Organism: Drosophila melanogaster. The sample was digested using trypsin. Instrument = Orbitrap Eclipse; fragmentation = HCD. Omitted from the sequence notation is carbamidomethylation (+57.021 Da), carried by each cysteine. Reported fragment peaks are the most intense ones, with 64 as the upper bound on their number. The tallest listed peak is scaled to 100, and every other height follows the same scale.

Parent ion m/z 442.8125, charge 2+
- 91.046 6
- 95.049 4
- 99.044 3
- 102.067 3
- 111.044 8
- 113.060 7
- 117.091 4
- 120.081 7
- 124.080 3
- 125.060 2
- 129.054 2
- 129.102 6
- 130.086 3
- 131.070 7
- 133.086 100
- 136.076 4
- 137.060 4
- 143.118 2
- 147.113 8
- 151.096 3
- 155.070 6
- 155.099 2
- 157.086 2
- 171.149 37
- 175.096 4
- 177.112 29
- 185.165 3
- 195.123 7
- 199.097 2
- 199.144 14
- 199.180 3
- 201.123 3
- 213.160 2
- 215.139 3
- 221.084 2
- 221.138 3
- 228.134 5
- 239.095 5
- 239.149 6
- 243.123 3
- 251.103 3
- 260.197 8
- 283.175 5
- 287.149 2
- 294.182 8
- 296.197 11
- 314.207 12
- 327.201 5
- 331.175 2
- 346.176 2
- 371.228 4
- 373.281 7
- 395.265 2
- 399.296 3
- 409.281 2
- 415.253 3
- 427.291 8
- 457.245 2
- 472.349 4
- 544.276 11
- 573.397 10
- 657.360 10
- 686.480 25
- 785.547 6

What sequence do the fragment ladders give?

The precursor ion at m/z 442.8125 carries charge 2+, so its neutral mass is 883.610 Da.

y series read C-terminus first; origin at water plus a proton (19.018):
y1 147.113: +128.095 = K
y2 260.197: +113.084 = L/I
y3 373.281: +113.084 = L/I
y4 472.349: +99.068 = V
y5 573.397: +101.048 = T
y6 686.480: +113.083 = L/I
y7 785.547: +99.067 = V
MH+ - last y ion: 99.07 = V

VVITVLLK, calculated mass 883.611 Da, is the peptide that was matched. These steps cannot tell L from I.

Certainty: 99%
Explained peaks: {"y1-H2O": 129.10, "y1-NH3": 130.09, "y1": 147.11, "a2": 171.15, "b2": 199.14, "y2": 260.20, "internal VIT-H2O": 296.20, "internal VIT": 314.21, "y3": 373.28, "b4-H2O": 395.27, "internal ITVL": 427.29, "y4": 472.35, "y5": 573.40, "y6": 686.48, "y7": 785.55}